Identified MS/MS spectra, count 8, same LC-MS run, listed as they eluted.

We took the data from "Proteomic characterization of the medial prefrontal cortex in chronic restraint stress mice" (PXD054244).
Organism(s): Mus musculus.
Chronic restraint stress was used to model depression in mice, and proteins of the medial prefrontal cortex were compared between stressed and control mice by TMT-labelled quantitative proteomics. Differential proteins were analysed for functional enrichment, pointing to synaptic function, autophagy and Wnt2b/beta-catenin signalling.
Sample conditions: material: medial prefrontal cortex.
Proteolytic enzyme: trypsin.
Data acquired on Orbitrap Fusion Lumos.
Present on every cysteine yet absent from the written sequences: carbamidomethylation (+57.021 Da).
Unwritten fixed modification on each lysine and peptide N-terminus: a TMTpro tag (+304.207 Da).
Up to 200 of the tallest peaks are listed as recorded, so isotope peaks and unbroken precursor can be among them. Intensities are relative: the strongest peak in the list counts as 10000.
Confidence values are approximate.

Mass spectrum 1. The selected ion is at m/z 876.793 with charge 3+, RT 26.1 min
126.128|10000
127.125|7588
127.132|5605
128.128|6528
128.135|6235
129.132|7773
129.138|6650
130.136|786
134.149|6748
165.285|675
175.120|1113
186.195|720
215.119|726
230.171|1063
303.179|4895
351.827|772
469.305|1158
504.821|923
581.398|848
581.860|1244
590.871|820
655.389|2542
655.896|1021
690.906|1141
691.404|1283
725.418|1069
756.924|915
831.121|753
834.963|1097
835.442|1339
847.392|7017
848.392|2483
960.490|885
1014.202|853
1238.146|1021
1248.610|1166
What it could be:
1. KAEAATEACQLPTSSGDAGR - 0.90
Peak identities: tag reporter = 126.128, tag reporter = 127.125, tag reporter = 127.132, tag reporter = 128.128, tag reporter = 128.135, tag reporter = 129.132, tag reporter = 129.138, tag reporter = 130.136, tag reporter = 134.149, y1 = 175.120, y2-NH3 = 215.119, y3 = 303.179, b3++ = 469.305, b4++ = 504.821, b6-H2O++ = 581.860, b6++ = 590.871, b7++ = 655.389, b7++ isotope = 655.896, b8++ = 690.906, b8++ isotope = 691.404, b10++ = 834.963, y9 = 847.392, y9 isotope = 848.392, y10 = 960.490

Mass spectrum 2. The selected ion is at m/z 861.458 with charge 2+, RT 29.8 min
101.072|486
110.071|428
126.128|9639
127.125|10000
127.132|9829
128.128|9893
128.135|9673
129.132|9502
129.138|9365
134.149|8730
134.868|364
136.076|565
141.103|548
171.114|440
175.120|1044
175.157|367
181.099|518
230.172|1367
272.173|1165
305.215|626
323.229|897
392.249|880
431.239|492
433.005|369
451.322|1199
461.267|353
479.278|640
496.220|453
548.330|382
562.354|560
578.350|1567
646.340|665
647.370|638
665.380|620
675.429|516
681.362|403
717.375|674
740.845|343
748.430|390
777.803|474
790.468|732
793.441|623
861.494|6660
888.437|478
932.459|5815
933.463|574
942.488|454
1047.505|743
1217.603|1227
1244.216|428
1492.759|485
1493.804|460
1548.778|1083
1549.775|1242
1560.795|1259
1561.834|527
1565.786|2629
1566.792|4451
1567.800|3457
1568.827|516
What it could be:
1. SLGLDTNASQAAGGR - 0.90
Peak identities: imm(Q) = 101.072, tag reporter = 126.128, tag reporter = 127.125, tag reporter = 127.132, tag reporter = 128.128, tag reporter = 128.135, tag reporter = 129.132, tag reporter = 129.138, tag reporter = 134.149, y1 = 175.120, whole tag = 305.215, b1 = 392.249, y5 = 431.239, b3 = 562.354, y8 = 717.375, b5 = 790.468, y10 = 932.459, y10 isotope = 933.463, y13 = 1217.603

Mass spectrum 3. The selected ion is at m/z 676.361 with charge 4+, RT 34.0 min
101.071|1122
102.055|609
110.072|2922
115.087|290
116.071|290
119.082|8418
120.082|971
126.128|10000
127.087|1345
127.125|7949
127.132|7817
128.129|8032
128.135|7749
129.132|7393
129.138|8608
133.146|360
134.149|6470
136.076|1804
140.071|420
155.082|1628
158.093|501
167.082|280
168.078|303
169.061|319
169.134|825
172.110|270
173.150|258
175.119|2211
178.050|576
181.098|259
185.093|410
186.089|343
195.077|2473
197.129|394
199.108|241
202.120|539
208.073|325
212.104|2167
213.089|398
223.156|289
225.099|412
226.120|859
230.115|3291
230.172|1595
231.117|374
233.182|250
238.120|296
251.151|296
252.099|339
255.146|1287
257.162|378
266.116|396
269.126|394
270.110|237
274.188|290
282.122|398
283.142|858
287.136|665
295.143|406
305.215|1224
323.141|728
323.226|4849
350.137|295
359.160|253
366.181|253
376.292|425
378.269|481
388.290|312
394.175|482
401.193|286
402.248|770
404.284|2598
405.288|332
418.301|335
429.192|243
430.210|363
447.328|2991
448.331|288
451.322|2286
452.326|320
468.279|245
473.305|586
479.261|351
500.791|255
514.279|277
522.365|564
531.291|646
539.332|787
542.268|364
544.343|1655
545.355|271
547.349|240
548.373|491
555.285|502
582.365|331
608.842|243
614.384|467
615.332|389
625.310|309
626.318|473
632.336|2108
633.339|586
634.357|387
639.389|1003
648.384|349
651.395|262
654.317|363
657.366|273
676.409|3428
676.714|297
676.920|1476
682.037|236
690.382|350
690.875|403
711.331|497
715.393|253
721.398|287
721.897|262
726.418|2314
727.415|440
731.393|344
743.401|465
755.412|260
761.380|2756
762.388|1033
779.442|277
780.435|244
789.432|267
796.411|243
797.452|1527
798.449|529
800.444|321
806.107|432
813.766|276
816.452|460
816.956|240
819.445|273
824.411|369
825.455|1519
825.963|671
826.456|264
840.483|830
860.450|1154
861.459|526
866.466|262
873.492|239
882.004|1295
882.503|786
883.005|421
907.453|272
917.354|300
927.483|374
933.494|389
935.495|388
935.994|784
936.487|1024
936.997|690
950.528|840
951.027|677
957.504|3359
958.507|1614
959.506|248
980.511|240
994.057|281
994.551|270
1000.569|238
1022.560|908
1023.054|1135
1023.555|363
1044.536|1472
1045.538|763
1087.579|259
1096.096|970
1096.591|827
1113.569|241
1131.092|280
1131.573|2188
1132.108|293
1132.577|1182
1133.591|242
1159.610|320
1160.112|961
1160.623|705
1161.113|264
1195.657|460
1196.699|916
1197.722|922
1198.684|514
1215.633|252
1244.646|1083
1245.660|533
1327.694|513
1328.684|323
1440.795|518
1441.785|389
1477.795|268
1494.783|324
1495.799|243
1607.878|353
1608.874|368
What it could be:
1. TQGPGAFGSHLTLSSPVETEQVR - 0.99
Peak identities: imm(Q) = 101.071, imm(E) = 102.055, imm(H) = 110.072, imm(F) = 120.082, tag reporter = 126.128, tag reporter = 127.125, tag reporter = 127.132, tag reporter = 128.129, tag reporter = 128.135, tag reporter = 129.132, tag reporter = 129.138, tag reporter = 133.146, tag reporter = 134.149, y1-NH3 = 158.093, y1 = 175.119, GPG internal = 212.104, PGA internal = 226.120, y2-NH3 = 257.162, y2 = 274.188, GSH internal = 282.122, QGP internal = 283.142, whole tag = 305.215, TEQ internal = 359.160, a1 = 378.269, y3 = 402.248, FGSH internal = 429.192, PGAFG internal = 430.210, y8++ = 479.261, y4 = 531.291, y5 = 632.336, y5 isotope = 633.339, y6 = 761.380, y6 isotope = 762.388, b6 = 816.452, y7 = 860.450, y7 isotope = 861.459, y8 = 957.504, y8 isotope = 958.507, y8 2nd isotope = 959.506, y9 = 1044.536, y9 isotope = 1045.538, y10-H2O = 1113.569, y10 = 1131.573, y10 isotope = 1132.577, b10 = 1244.646, b10 isotope = 1245.660, y12-H2O = 1327.694

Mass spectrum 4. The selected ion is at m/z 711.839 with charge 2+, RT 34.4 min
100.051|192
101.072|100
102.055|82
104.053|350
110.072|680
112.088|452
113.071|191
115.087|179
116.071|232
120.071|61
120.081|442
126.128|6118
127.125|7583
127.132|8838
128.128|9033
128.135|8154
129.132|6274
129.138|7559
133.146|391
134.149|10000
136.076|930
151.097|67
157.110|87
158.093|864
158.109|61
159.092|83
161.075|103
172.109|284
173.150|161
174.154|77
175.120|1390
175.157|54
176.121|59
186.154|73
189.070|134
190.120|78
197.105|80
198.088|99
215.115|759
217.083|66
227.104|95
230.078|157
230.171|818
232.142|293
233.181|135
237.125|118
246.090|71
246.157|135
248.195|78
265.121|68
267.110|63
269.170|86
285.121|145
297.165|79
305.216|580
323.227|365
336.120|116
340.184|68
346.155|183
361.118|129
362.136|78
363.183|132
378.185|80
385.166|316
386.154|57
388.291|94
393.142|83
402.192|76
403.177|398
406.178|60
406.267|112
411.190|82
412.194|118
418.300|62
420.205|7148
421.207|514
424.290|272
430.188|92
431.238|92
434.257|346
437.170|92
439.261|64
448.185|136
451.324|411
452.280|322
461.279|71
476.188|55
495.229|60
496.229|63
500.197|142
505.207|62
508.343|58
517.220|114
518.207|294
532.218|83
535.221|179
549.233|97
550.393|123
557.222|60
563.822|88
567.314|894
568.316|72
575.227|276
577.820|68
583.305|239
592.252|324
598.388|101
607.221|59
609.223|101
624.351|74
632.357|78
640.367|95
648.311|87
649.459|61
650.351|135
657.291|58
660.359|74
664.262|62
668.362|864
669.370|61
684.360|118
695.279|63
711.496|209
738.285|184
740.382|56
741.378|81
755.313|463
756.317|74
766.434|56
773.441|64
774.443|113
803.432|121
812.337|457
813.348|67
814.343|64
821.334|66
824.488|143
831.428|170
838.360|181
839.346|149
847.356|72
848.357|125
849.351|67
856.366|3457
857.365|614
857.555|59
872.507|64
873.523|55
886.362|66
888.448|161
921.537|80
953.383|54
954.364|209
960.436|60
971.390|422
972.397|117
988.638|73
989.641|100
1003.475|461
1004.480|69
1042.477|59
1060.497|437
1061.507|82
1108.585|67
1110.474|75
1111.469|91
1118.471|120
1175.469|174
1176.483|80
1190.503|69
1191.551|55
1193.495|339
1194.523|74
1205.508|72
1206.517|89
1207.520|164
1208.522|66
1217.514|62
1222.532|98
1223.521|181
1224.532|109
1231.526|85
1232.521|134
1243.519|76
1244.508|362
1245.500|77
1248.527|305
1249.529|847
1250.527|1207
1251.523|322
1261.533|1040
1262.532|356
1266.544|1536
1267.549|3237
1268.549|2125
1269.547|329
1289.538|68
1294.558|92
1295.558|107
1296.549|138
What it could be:
1. FDTYGDGMGR - 0.99
Peak identities: imm(M) = 104.053, imm(R-NH3) = 112.088, imm(F) = 120.081, tag reporter = 126.128, tag reporter = 127.125, tag reporter = 127.132, tag reporter = 128.128, tag reporter = 128.135, tag reporter = 129.132, tag reporter = 129.138, tag reporter = 133.146, tag reporter = 134.149, imm(Y) = 136.076, y1-H2O = 157.110, y1-NH3 = 158.093, GM-CO internal = 161.075, y1 = 175.120, y1 isotope = 176.121, GM internal = 189.070, y2-NH3 = 215.115, DT internal = 217.083, GDG internal = 230.078, y2 = 232.142, TY-CO internal = 237.125, GMG internal = 246.090, TY internal = 265.121, whole tag = 305.216, YGD internal = 336.120, y3-NH3 = 346.155, GDGM internal = 361.118, y3 = 363.183, YGDG internal = 393.142, y4-H2O = 402.192, y4-NH3 = 403.177, y4 = 420.205, y4 isotope = 421.207, a1 = 424.290, DTYG internal = 437.170, b1 = 452.280, y5-H2O = 517.220, y5-NH3 = 518.207, b2 = 567.314, b2 isotope = 568.316, y6-NH3 = 575.227, y6 = 592.252, a3 = 640.367, b3-H2O = 650.351, b3 = 668.362, b3 isotope = 669.370, y7-NH3 = 738.285, y7 = 755.313, y7 isotope = 756.317, a4 = 803.432, b4 = 831.428, y8-H2O = 838.360, y8-NH3 = 839.346, y8 = 856.366, y8 isotope = 857.365, b5 = 888.448, y9-H2O = 953.383, y9-NH3 = 954.364, y9 = 971.390, y9 isotope = 972.397, b6 = 1003.475, b6 isotope = 1004.480, b7-H2O = 1042.477, b7 = 1060.497, b7 isotope = 1061.507
Likely interfering peptide: EPEIVVK (2+, m/z 711.45): y1 = 451.324, y2 = 550.393, y3 = 649.459, b3 = 660.359, b4 = 773.441, b5 = 872.507, y6 = 988.638

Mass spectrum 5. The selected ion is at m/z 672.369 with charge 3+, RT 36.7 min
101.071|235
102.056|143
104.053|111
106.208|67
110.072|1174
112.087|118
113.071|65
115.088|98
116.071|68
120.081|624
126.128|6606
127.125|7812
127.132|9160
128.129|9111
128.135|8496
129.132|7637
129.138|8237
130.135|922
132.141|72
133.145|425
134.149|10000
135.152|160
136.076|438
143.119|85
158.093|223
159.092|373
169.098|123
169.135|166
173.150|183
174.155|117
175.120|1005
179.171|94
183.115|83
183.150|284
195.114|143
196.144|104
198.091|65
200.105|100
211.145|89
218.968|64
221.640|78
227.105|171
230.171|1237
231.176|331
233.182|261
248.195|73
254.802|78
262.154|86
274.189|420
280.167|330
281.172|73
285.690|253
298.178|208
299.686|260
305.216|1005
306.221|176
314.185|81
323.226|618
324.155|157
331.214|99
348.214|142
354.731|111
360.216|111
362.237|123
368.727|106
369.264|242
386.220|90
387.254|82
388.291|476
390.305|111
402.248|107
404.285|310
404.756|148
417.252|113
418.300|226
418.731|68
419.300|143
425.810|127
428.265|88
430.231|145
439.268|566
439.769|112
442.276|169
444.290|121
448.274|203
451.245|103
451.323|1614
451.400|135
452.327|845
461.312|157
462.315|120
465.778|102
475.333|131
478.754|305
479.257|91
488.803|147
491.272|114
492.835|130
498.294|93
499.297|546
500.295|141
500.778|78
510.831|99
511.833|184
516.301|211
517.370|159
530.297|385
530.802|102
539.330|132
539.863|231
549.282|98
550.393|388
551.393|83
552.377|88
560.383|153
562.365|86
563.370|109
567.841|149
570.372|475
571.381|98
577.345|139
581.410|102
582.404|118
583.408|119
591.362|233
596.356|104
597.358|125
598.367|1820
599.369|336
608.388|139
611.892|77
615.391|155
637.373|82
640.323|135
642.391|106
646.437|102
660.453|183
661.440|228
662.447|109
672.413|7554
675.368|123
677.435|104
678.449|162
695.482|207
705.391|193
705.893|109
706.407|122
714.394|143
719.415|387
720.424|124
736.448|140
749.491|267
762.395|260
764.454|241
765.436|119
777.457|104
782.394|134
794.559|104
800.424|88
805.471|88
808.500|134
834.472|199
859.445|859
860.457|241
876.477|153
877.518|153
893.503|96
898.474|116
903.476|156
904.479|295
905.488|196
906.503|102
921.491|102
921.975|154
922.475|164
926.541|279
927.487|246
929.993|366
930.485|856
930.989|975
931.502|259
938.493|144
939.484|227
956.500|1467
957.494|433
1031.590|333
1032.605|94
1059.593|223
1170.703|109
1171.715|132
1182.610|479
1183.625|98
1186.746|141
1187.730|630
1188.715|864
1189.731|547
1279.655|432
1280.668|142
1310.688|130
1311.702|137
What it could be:
1. RFQPPEPPSSWAGVR - 0.99
Peak identities: imm(Q) = 101.071, imm(E) = 102.056, imm(R-NH3) = 112.087, imm(F) = 120.081, tag reporter = 126.128, tag reporter = 127.125, tag reporter = 127.132, tag reporter = 128.129, tag reporter = 128.135, tag reporter = 129.132, tag reporter = 129.138, tag reporter = 130.135, tag reporter = 132.141, tag reporter = 133.145, tag reporter = 134.149, tag reporter = 135.152, y1-NH3 = 158.093, imm(W) = 159.092, y1 = 175.120, y2 = 274.189, whole tag = 305.216, whole tag isotope = 306.221, y3-NH3 = 314.185, PPE internal = 324.155, y3 = 331.214, b3-NH3++ = 360.216, b3++ = 368.727, y4 = 402.248, b4++ = 417.252, y8++ = 430.231, b1 = 461.312, b5++ = 465.778, y9++ = 478.754, y9++ isotope = 479.257, b6++ = 530.297, b6++ isotope = 530.802, b2-NH3 = 591.362, b2 = 608.388, y12++ = 640.323, y6 = 675.368, b10-H2O++ = 705.391, b10-H2O++ isotope = 705.893, b10++ = 714.394, b3-NH3 = 719.415, b3-NH3 isotope = 720.424, b3 = 736.448, y7 = 762.395, y8 = 859.445, y8 isotope = 860.457, y9-H2O = 938.493, y9-NH3 = 939.484, y9 = 956.500, b6 = 1059.593, y11 = 1182.610, y12 = 1279.655, y12 isotope = 1280.668

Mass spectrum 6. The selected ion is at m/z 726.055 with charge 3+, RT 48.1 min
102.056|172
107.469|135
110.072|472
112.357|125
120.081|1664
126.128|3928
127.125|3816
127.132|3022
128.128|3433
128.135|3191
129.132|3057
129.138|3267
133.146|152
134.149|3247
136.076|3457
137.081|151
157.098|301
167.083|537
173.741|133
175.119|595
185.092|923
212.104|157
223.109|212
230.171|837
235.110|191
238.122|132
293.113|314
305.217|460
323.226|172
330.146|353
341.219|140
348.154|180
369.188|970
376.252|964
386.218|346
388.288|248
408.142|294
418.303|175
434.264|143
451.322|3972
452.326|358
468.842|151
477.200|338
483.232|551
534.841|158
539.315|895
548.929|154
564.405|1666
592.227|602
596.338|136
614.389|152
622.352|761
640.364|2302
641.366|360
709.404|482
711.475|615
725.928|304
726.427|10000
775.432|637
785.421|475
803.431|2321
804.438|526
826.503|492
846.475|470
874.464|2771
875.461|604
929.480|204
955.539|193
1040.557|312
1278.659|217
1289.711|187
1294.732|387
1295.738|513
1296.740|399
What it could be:
1. AYTYAPSYEDFIK - 0.99
Peak identities: imm(E) = 102.056, imm(F) = 120.081, tag reporter = 126.128, tag reporter = 127.125, tag reporter = 127.132, tag reporter = 128.128, tag reporter = 128.135, tag reporter = 129.132, tag reporter = 129.138, tag reporter = 133.146, tag reporter = 134.149, imm(Y) = 136.076, imm(Y) isotope = 137.081, PS-CO internal = 157.098, PS-H2O internal = 167.083, PS internal = 185.092, YA internal = 235.110, YE internal = 293.113, whole tag = 305.217, PSY-H2O internal = 330.146, PSY internal = 348.154, b1 = 376.252, YED internal = 408.142, y1 = 451.322, y1 isotope = 452.326, PSYE internal = 477.200, b2 = 539.315, y2 = 564.405, PSYED internal = 592.227, b3-H2O = 622.352, b3 = 640.364, b3 isotope = 641.366, y3 = 711.475, a4 = 775.432, b4-H2O = 785.421, b4 = 803.431, b4 isotope = 804.438, y4 = 826.503, a5 = 846.475, b5 = 874.464, b5 isotope = 875.461, y5 = 955.539

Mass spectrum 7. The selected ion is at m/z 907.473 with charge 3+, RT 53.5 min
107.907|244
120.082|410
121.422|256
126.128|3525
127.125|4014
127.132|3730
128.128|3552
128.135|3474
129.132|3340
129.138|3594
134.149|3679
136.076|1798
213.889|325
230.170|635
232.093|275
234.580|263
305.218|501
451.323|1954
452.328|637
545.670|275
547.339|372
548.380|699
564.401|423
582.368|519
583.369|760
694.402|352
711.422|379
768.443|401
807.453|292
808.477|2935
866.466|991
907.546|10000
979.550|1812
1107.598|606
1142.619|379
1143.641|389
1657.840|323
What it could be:
1. LEFDGLYITEQPSEDDIK - 0.90
Peak identities: imm(F) = 120.082, tag reporter = 126.128, tag reporter = 127.125, tag reporter = 127.132, tag reporter = 128.128, tag reporter = 128.135, tag reporter = 129.132, tag reporter = 129.138, tag reporter = 134.149, imm(Y) = 136.076, whole tag = 305.218, y1 = 451.323, y1 isotope = 452.328, b2 = 547.339, y2 = 564.401, b3 = 694.402, b5 = 866.466, b6 = 979.550, y7 = 1107.598, b7 = 1142.619

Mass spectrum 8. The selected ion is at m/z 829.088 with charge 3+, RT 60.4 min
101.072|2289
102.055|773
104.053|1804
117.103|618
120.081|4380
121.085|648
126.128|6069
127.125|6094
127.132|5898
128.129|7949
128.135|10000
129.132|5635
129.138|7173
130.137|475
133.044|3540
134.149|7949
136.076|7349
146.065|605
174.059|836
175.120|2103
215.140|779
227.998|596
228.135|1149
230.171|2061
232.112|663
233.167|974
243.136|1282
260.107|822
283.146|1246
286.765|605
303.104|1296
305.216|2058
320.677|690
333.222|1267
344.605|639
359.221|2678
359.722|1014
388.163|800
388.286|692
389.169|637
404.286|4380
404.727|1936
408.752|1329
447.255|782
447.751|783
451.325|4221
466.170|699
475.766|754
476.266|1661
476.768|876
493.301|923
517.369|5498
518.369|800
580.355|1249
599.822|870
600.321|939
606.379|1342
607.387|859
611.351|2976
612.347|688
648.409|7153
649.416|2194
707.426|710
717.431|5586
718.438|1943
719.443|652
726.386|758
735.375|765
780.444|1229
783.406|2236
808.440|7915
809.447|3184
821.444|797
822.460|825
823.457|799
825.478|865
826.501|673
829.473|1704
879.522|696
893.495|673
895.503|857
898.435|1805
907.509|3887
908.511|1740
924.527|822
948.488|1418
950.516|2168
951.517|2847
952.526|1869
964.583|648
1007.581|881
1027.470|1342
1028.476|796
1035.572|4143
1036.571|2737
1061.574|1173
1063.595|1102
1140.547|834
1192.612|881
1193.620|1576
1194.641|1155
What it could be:
1. VLMCVQYFLEDGDCK - 0.99
Peak identities: imm(Q) = 101.072, imm(E) = 102.055, imm(M) = 104.053, imm(F) = 120.081, imm(F) isotope = 121.085, tag reporter = 126.128, tag reporter = 127.125, tag reporter = 127.132, tag reporter = 128.129, tag reporter = 128.135, tag reporter = 129.132, tag reporter = 129.138, tag reporter = 130.137, imm(C(cam)) = 133.044, tag reporter = 134.149, imm(Y) = 136.076, LE-CO internal = 215.140, VQ internal = 228.135, CV-CO internal = 232.112, LE internal = 243.136, CV internal = 260.107, whole tag = 305.216, CVQ internal = 388.163, b1 = 404.286, y1 = 451.325, b2 = 517.369, b2 isotope = 518.369, y2 = 611.351, b3 = 648.409, b3 isotope = 649.416, y3 = 726.386, a4 = 780.444, y4 = 783.406, b4 = 808.440, b4 isotope = 809.447, y5 = 898.435, b5 = 907.509, b5 isotope = 908.511, a6 = 1007.581, y6 = 1027.470, y6 isotope = 1028.476, b6 = 1035.572, b6 isotope = 1036.571, y7 = 1140.547